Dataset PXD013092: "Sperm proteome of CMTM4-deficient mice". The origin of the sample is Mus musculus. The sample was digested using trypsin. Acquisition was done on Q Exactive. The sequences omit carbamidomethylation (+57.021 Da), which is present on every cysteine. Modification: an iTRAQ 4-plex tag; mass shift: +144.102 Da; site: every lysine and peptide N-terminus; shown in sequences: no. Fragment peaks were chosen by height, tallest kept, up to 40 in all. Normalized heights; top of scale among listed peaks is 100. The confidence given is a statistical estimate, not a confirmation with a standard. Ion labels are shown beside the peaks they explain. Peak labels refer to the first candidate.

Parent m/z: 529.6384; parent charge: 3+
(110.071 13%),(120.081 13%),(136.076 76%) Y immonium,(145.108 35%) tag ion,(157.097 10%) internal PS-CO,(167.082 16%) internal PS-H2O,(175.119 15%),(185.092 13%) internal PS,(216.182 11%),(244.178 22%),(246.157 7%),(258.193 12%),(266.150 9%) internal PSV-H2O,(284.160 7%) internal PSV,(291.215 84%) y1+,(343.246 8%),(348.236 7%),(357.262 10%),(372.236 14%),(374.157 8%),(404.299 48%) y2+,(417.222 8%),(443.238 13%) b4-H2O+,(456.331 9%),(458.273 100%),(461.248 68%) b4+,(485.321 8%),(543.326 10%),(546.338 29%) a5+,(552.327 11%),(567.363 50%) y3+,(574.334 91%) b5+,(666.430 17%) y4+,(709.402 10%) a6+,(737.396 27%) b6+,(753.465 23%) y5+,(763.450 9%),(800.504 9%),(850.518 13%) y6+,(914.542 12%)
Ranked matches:
1. ASTGLYPSVYLK (0.99)
Modifications: only the fixed ones | Chemical formula: C69[13C]6H119N15[15N]2O20 | Calculated mass: 1585.8959 Da | Explained intensity: 67% | Source protein: Hyaluronidase PH-20 (Spam1, P48794) | Protein's organism: Mus musculus